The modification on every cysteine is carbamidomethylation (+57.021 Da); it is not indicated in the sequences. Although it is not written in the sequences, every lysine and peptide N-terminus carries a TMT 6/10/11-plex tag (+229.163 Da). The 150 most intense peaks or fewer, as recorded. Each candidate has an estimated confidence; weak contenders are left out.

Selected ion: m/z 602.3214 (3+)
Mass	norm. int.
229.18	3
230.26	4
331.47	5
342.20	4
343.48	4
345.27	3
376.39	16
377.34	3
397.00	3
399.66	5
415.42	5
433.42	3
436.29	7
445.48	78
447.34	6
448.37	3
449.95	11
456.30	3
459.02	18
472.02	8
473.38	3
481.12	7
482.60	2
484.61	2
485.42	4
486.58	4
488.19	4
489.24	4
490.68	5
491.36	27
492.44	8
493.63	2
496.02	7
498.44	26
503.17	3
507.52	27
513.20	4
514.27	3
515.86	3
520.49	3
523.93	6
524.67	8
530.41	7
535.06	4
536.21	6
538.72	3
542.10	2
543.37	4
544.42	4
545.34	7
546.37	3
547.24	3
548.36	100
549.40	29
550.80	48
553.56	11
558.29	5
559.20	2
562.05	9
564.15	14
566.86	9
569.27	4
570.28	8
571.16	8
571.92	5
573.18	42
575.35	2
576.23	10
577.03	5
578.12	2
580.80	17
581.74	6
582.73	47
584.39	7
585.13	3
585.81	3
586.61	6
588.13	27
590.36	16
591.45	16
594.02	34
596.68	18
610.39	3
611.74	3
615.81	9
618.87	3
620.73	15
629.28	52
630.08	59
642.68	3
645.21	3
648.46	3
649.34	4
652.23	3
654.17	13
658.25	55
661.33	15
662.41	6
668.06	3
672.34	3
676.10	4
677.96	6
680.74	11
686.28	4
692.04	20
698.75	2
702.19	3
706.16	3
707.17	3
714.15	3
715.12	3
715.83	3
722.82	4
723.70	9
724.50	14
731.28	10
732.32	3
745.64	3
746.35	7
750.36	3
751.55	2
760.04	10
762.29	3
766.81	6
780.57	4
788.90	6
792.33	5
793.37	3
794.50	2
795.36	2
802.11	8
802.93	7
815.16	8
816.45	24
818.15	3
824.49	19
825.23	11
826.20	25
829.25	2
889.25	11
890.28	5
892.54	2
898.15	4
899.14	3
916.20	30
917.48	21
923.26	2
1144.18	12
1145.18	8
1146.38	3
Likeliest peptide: VGNGEETPMIGDK - near certain, 99%
Theoretical neutral mass: 1803.9442 Da | Error: -1.0 ppm | Matched intensity: 35% | Cleavages seen: 6 of 12 | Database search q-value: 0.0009 | Protein match: Peptidyl-prolyl cis-trans isomerase FKBP5 (FKBP5, Q13451) | Organism: Homo sapiens | Observed mass: 1803.942 Da | Order not shown by the fragments: V1-T7
Assigned peaks: 548.36 = y3; 445.48 = y6(2+); 658.25 = b11(2+); 629.28 = b10(2+); 573.18 = b9(2+); 549.40 = y3 isotope; 491.36 = y2; 507.52 = b8(2+); 498.44 = b8-H2O(2+); 459.02 = b7(2+); 596.68 = prec-H2O(3+); 376.39 = y1; 661.33 = y4; 449.95 = b7-H2O(2+); 492.44 = y2 isotope; 662.41 = y4 isotope; 377.34 = y1 isotope

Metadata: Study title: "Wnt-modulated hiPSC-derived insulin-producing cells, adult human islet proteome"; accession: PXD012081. The sample was obtained from Homo sapiens. Sample details: run type: fraction series; material: hiPSC-derived pancreatic endocrine cells and adult pancreatic islets (mixed in TMT pool); extract: basic pH reversed-phase peptide fraction. Proteins were digested with trypsin. MS instrument: Orbitrap Fusion | fragmentation: CID. Fragments were measured at unit resolution, so match them within 0.5 m/z.